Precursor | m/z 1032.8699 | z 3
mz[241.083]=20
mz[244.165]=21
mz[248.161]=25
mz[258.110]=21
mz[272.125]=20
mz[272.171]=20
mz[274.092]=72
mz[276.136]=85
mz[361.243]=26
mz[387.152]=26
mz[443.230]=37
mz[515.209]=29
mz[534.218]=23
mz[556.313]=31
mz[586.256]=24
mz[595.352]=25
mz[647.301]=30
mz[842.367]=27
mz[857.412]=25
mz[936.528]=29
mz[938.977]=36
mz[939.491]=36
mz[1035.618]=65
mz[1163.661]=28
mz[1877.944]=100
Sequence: FQEELPLYSIPSSNEAQQVDLLAYITK [high, 90%]
Molecular formula: C141H218N32O46
Theoretical neutral mass: 3095.5703 Da
Precursor mass error: +5.7 ppm
Explained intensity: 53%
Bond coverage: 10 of 26
Protein: Ubiquitin-conjugating enzyme E2 variant 3 (Uevld, Q3U1V6)
Position in protein: 135-161
Protein's organism: Mus musculus
Order not shown by the fragments: F1-Q2, P6-I10, P11-Q17, D20-L22, A23-Y24, T26-K27
Fragment matches:
248.16	y2
258.11	internal QE
272.13	internal PSS
276.14	b2
361.24	y3
387.15	internal QEE
515.21	internal PSSNE
534.22	b4
595.35	y5
647.30	b5
936.53	y8
938.98	y17²⁺
1035.62	y9
1163.66	y10

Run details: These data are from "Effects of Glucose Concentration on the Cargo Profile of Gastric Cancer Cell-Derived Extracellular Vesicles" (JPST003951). Taxon: Mus musculus. Experimental condition: strain: GAN-KP gastric cancer cells; material: extracellular vesicles from conditioned medium. Protease used: trypsin. Measurements were performed with Q Exactive as the instrument.